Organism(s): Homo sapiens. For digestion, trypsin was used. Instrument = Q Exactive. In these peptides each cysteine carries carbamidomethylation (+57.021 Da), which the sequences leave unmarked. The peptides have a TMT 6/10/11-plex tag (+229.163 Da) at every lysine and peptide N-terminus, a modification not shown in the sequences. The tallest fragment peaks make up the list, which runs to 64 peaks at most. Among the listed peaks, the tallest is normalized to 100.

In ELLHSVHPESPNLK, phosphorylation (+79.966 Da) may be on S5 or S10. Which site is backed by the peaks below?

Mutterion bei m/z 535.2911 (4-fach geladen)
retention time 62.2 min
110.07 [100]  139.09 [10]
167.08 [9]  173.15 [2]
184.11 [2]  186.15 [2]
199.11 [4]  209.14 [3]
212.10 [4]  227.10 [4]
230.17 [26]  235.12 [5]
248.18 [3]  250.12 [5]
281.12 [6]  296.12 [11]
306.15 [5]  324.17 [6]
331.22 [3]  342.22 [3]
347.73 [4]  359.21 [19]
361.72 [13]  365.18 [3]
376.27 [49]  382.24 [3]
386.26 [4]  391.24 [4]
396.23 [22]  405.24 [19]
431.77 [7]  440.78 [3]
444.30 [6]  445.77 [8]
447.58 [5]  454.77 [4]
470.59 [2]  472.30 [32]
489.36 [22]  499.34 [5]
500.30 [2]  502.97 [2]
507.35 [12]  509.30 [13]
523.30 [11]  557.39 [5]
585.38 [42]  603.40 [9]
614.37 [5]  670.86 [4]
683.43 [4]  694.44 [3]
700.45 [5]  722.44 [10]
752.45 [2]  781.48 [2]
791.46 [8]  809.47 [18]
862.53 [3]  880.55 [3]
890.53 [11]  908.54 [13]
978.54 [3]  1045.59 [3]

Site: S10. Peptide: ELLHSVHPES[+79.9663]PNLK. b5(2+) at 405.24, b5 at 809.47 and b6 at 908.54 can be explained by S10 but not by S5.

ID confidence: confident
Fragment ions:
y1 376.27
y2 489.36
y3 603.40
y4 700.45
b1 359.21
b2 472.30
b3 585.38
b4 722.44
b4(2+) 361.72
b5 809.47
b5(2+) 405.24
b6 908.54
b6(2+) 454.77
b7 1045.59
b7(2+) 523.30
y4-17 683.43
y4-17(2+) 342.22
b5-18 791.46
b5-18(2+) 396.23
b6-18 890.53
b6-18(2+) 445.77
b10-98(2+) 670.86
a1 331.22
a2 444.30
a3 557.39
a4 694.44
a5 781.48
PN-28 internal 184.11
PE-28 internal 199.11
PN internal 212.10
PE internal 227.10
HP internal 235.12
HSV-18 internal 306.15
HSV internal 324.17
imm H 110.07
intact tag 230.17